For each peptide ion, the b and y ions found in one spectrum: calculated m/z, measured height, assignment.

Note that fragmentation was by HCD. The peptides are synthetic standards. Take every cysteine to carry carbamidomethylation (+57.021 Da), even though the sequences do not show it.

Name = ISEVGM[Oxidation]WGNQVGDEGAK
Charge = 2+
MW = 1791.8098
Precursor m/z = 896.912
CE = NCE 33
            mz    rel_int [%]     Annotation
       147.113             14            y1+
       201.123             24            b2+
       218.150              7            y2+
       275.171             29            y3+
       330.166             37            b3+
       404.214             42            y4+
       429.234              4            b4+
       519.241             13            y5+
       576.262            100            y6+
       675.331             46            y7+
       732.333              5          y14++
       803.389             17            y8+
       917.432             20            y9+
       974.454             86           y10+
      1160.533             68           y11+
      1307.568             10           y12+
      1364.590             42           y13+
      1463.658              6           y14+
//

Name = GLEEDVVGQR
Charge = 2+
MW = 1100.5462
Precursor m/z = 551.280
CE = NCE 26
            mz    rel_int [%]     Annotation
       171.113             74            b2+
       175.119             22            y1+
       300.155             26            b3+
       303.178              9            y2+
       360.199            100            y3+
       429.198             11            b4+
       459.267             92            y4+
       466.228             26           y8++
       522.770              9           y9++
       544.225              7            b5+
       558.336             33            y5+
       643.293             24            b6+
       673.363             53            y6+
       742.362             14            b7+
       799.383              8            b8+
       802.405             62            y7+
       931.448             43            y8+
//

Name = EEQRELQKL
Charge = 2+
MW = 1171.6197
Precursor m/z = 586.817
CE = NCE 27
            mz    rel_int [%]     Annotation
       132.102              2            y1+
       259.092              4            b2+
       260.197             36            y2+
       388.255              4            y3+
       393.193              1           b6++
       457.222              4           b7++
       457.775             11           y7++
       501.340              3            y4+
       521.270             14           b8++
       522.296              4           y8++
       543.252              3            b4+
       672.295              9            b5+
       785.379             29            b6+
       913.437            100            b7+
      1041.532              3            b8+
//